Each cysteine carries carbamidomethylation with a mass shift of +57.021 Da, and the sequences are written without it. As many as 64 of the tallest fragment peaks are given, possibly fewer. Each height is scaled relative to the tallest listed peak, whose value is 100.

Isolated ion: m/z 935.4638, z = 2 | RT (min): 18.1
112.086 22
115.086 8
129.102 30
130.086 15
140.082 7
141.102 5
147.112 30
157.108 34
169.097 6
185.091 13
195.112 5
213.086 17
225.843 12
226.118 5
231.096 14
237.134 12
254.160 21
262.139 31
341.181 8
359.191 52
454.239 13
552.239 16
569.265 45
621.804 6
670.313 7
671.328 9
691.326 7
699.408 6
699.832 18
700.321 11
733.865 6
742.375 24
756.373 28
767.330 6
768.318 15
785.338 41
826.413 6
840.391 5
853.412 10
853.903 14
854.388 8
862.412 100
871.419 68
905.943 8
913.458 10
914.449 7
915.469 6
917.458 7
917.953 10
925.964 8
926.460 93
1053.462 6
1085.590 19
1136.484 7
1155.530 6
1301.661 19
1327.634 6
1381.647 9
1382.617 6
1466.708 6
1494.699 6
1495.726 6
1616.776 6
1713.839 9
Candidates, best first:
1. RPAEDTDRETVAGIPN(deam)K	confident
Elemental formula: C77H128N24O30
Precursor error: -5.2 ppm
Bonds covered: 9 of 16
Order not shown by the fragments: R1-P2, A3-E4, R8-G13
Fragment ions:
- immonium R-NH3, 112.086
- y(1)-H2O, 129.102
- y(1)-NH3, 130.086
- int(PA-CO), 141.102
- y(1), 147.112
- int(PA), 169.097
- int(PN(deam)-CO), 185.091
- int(PN(deam)), 213.086
- int(ET), 231.096
- b(2)-NH3, 237.134
- b(2), 254.160
- y(2), 262.139
- y(3)-H2O, 341.181
- y(3), 359.191
- b(4), 454.239
- b(5)-NH3, 552.239
- b(5), 569.265
- b(6), 670.313
- b(13) 2+, 699.832
- b(14) 2+, 756.373
- b(7)-H2O, 767.330
- b(7)-NH3, 768.318
- b(7), 785.338
- b(16)-H2O 2+, 853.412
- b(16)-NH3 2+, 853.903
- b(16) 2+, 862.412
- parent-H2O 2+, 926.460
- b(9)-NH3, 1053.462
- y(10), 1085.590
- y(12), 1301.661
- b(14)-NH3, 1494.699
- y(15), 1616.776

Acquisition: This sample is of Homo sapiens origin. PBAF (expressed in Expi293F cells) mixed 1:1 with acetylated nucleosome plus ADP-BeF3, cross-linked with DSS, acetone precipitated, reduced, alkylated, trypsin digested, C18 desalted; EASY-nLC, Q Exactive DDA, pLink2 analysis. Recorded for this sample: strain: Expi293F; material: purified recombinant PBAF complex bound to acetylated nucleosome; treatment: DSS cross-linking with ADP-BeF3. The sample was digested using trypsin. Spectra from Q Exactive, fragmentation method HCD.